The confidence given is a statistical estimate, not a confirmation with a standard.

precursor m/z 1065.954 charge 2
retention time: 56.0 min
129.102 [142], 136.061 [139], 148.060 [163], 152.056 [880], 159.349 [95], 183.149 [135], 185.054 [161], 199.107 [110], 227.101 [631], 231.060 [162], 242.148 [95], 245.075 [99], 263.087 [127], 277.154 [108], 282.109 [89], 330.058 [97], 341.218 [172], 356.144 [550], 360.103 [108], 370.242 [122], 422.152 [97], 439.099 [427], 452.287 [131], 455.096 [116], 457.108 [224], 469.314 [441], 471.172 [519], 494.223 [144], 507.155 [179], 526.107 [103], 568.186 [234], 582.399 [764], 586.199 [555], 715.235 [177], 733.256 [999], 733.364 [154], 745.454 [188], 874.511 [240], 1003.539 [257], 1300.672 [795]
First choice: KQLVIYEEIS(ph)DPEEDDE
Conf.: 99%
Other possibilities: none
Molecular formula: C88H136N19O40P
Monoisotopic mass: 2129.8930 Da
Explained intensity: 71%
Cleavages seen: 10 of 16
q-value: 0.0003
Fragment ions:
129.102 [142] <?>, 136.061 [139] <?>, 148.060 [163] <y1>, 152.056 [880] <?>, 159.349 [95] <?>, 183.149 [135] <?>, 185.054 [161] <?>, 199.107 [110] <internal PE-CO>, 227.101 [631] <internal PE>, 231.060 [162] <internal DD>, 242.148 [95] <internal QL>, 245.075 [99] <y2-H2O>, 263.087 [127] <y2>, 277.154 [108] <internal IY>, 282.109 [89] <?>, 330.058 [97] <?>, 341.218 [172] <internal QLV>, 356.144 [550] <internal PEE>, 360.103 [108] <y3-H2O>, 370.242 [122] <b3>, 422.152 [97] <internal YEE>, 439.099 [427] <?>, 452.287 [131] <b4-NH3>, 455.096 [116] <?>, 457.108 [224] <?>, 469.314 [441] <b4>, 471.172 [519] <internal DPEE>, 494.223 [144] <?>, 507.155 [179] <y4>, 526.107 [103] <?>, 568.186 [234] <?>, 582.399 [764] <b5>, 586.199 [555] <internal PEEDD>, 715.235 [177] <y6-H2O>, 733.256 [999] <y6>, 733.364 [154] <?>, 745.454 [188] <b6>, 874.511 [240] <b7>, 1003.539 [257] <b8>, 1300.672 [795] <b11-H3PO4>

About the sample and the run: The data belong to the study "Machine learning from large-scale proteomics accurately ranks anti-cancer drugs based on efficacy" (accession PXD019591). Derived from Homo sapiens. Sample conditions: material: cancer cell line. Digestion of the proteins employed trypsin. Spectra from Q Exactive Plus.